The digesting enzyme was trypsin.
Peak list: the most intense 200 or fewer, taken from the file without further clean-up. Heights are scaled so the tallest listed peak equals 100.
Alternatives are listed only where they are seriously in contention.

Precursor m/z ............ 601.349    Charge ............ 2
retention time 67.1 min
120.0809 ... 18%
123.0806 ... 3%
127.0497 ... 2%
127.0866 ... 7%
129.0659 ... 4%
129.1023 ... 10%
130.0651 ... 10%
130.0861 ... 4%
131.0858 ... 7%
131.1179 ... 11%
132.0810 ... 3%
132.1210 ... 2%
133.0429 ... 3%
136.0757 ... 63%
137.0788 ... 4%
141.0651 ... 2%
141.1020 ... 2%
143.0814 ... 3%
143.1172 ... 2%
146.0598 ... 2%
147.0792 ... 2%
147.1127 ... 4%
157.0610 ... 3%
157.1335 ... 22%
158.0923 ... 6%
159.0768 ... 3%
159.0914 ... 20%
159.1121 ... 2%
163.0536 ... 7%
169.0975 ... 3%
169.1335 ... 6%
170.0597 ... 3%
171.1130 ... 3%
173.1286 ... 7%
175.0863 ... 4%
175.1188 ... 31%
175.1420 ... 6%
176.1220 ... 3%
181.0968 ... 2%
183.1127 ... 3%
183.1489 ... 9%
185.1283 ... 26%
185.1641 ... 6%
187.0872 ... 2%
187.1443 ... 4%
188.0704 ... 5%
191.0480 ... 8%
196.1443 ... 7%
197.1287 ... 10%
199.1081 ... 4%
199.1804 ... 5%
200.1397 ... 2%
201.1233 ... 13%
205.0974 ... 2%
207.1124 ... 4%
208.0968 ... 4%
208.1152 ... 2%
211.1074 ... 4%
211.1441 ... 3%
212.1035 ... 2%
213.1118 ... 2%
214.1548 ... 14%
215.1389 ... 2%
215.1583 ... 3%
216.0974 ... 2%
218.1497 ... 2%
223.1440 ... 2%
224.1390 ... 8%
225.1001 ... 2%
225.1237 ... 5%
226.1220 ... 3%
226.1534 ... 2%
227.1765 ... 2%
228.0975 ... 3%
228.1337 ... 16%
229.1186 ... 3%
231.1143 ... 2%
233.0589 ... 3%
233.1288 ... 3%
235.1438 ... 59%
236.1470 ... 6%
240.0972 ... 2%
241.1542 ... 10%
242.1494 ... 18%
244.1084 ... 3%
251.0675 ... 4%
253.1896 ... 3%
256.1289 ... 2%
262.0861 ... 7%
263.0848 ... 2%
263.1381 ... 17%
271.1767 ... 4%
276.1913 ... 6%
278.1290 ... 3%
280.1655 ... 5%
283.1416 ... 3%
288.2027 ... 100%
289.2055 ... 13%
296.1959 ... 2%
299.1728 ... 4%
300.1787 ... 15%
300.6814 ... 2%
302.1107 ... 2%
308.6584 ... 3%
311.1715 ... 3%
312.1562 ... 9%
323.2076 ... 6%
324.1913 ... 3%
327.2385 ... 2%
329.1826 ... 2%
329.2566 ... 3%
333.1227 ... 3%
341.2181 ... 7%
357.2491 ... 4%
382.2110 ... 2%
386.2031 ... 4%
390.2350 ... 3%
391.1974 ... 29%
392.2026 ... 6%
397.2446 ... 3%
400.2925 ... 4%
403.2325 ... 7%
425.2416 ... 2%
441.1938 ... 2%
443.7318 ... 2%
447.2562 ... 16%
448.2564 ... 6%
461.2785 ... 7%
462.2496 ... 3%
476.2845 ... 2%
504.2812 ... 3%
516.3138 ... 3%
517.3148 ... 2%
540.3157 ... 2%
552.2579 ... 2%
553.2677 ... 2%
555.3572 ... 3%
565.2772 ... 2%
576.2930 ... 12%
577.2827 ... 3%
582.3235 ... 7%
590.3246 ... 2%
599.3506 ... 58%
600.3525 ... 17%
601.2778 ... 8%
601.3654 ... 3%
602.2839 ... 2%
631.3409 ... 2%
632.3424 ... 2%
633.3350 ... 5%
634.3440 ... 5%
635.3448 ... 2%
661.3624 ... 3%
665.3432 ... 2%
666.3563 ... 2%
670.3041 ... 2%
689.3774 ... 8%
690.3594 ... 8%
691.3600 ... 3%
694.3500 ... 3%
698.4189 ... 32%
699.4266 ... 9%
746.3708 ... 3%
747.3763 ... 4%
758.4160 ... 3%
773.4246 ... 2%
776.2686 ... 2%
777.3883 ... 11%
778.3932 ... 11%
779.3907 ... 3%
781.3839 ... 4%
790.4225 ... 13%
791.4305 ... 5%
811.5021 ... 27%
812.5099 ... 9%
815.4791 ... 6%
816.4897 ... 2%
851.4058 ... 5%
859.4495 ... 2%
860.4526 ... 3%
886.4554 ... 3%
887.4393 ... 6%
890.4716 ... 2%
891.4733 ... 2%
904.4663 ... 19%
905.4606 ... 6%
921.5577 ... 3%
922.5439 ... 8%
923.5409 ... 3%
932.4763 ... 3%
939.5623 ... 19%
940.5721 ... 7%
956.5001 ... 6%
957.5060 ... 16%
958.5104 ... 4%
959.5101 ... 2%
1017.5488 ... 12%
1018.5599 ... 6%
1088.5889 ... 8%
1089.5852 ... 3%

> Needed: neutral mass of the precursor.
Take the m/z, subtract 1.00728, multiply what remains by 2, and you get 1200.683 Da.

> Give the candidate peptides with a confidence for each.
YVQIVPVDLR - secure

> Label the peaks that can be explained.
136.08: Imm-Y, 137.08: Imm-Y M+1, 158.09: y1-NH3, 169.13: internal-VP-CO, 175.12: y1, 176.12: y1 M+1, 197.13: internal-VP, 200.14: internal-VQ-CO, 201.12: internal-DL-CO, 214.15: internal-QI-CO, 215.16: internal-QI-CO M+1, 228.13: internal-VQ, 229.12: internal-DL, 235.14: a2, 236.15: a2 M+1, 242.15: internal-QI, 263.14: b2, 271.18: y2-NH3, 288.20: y2, 289.21: y2 M+1, 296.20: internal-VPV, 300.18: y5^2+, 300.68: y5^2+ M+1, 312.16: internal-PVD, 341.22: internal-VQI, 386.20: y3-NH3, 391.20: b3, 392.20: b3 M+1, 403.23: y3, 425.24: internal-PVDL, 461.28: y8-H2O^2+, 476.28: a4, 504.28: b4, 582.32: y5-NH3, 599.35: y5, 600.35: y5 M+1, 698.42: y6, 699.43: y6 M+1, 811.50: y7, 812.51: y7 M+1, 921.56: y8-H2O, 939.56: y8, 940.57: y8 M+1

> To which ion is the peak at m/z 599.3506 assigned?
The peak at m/z 599.3506 is assigned to y5, which represents the last 5 residues (PVDLR), charge 1+.

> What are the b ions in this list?
b2, b3 and b4.